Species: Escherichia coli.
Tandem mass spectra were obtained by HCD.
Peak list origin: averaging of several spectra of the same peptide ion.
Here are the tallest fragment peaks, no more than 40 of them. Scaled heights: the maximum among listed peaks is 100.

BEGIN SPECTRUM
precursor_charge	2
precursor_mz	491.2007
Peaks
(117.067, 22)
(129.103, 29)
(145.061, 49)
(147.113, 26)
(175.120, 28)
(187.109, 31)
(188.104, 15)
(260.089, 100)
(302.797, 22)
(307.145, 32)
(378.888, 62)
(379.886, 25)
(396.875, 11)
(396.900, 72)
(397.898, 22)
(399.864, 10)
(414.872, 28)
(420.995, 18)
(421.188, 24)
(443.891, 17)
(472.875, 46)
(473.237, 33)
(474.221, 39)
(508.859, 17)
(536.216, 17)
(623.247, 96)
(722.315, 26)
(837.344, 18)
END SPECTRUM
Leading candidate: SGDVSDNC[Carbamidomethyl]K
Chance of being right: 99%
Mods: carbamidomethylation on C8
Molecular formula: C36H60N12O18S
Explained intensity: 50%
Assigned peaks:
a2 117.067
y1-H2O 129.103
b2 145.061
y1 147.113
internal VS 187.109
b3 260.089
y2 307.145
y3 421.188
y4 536.216
y5 623.247
y6 722.315
y7 837.344